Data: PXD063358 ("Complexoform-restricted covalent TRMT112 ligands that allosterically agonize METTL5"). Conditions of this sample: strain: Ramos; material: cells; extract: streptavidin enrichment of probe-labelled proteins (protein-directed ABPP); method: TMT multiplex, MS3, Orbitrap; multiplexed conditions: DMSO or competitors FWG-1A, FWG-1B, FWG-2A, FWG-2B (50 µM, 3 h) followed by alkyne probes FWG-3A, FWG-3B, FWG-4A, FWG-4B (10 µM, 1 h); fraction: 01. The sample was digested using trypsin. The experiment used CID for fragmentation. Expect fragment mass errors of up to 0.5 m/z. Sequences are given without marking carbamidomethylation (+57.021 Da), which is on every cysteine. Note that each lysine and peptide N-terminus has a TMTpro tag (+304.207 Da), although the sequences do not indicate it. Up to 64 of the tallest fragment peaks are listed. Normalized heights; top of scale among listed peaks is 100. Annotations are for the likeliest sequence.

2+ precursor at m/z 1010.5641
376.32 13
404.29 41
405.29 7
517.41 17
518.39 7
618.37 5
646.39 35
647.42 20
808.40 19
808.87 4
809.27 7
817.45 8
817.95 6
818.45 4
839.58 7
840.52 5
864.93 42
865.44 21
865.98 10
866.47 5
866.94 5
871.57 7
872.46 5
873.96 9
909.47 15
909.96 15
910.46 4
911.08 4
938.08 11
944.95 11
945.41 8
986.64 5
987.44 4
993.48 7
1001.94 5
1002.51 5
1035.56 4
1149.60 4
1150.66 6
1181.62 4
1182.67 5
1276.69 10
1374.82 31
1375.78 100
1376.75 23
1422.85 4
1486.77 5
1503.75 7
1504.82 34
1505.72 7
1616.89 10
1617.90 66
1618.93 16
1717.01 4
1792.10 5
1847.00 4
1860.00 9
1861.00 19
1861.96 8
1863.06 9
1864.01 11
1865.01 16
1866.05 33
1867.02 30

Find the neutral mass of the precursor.
2019.114 Da, where the mass equals 2 times (m/z − 1.00728).

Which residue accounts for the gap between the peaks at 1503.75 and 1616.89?
A residue mass of 113.08, that of leucine or isoleucine (L/I), matches the observed gap of 113.14.

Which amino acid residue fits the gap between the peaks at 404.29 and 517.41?
The difference is 113.12, which corresponds to leucine or isoleucine (L/I), residue mass 113.08.

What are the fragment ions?
376.32: a1
404.29: b1
405.29: b1 isotope
517.41: b2
518.39: b2 isotope
618.37: a3
646.39: b3
647.42: b3 isotope
808.87: y13 2+
839.58: y7
871.57: b5
872.46: b5 isotope
986.64: y8
987.44: y8 isotope
1149.60: y9
1181.62: b7
1374.82: y11
1422.85: b10
1486.77: y12-NH3
1503.75: y12
1616.89: y13

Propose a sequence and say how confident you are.
VIEPQYFGLAYLFR, near certain

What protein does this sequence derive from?
Leucine-rich PPR motif-containing protein, mitochondrial (LRPPRC, P42704), residues 1210 to 1223.